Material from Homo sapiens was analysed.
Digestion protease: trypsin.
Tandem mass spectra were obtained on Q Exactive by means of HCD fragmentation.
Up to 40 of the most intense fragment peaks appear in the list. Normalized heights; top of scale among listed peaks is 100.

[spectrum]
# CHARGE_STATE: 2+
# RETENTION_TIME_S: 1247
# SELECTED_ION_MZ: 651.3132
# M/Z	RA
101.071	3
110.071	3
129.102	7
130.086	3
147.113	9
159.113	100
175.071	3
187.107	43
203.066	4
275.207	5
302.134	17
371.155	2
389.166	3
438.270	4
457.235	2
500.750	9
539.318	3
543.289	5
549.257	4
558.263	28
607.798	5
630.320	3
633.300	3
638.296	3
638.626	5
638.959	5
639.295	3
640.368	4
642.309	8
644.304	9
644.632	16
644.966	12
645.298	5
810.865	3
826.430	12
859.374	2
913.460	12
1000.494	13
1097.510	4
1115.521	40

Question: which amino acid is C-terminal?
Lysine, K.

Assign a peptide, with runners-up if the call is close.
{"SVDSSGETTYKK": "very high"}

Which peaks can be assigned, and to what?
- y1-18, 129.102
- y1-17, 130.086
- y1, 147.113
- a2, 159.113
- SS internal, 175.071
- b2, 187.107
- DS internal, 203.066
- y2, 275.207
- b3, 302.134
- b4-18, 371.155
- b4, 389.166
- y3, 438.270
- y8^2, 457.235
- y9^2, 500.750
- y4, 539.318
- y10-18^2, 549.257
- y10^2, 558.263
- y11^2, 607.798
- y5, 640.368
- p-18^2, 642.309
- y7, 826.430
- y8, 913.460
- y9, 1000.494
- y10-18, 1097.510
- y10, 1115.521

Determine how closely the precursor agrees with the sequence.
The expected m/z is 651.3146, making the error -2.2 ppm.

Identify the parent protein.
Phosphatidylinositol 4-phosphate 5-kinase type-1 alpha (PIP5K1A, Q99755), residues 68 to 79.

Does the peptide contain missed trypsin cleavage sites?
1 missed, following K11.

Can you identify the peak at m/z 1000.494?
mz=1000.494; ion=y9; description=the last 9 residues (SSGETTYKK), charge 1+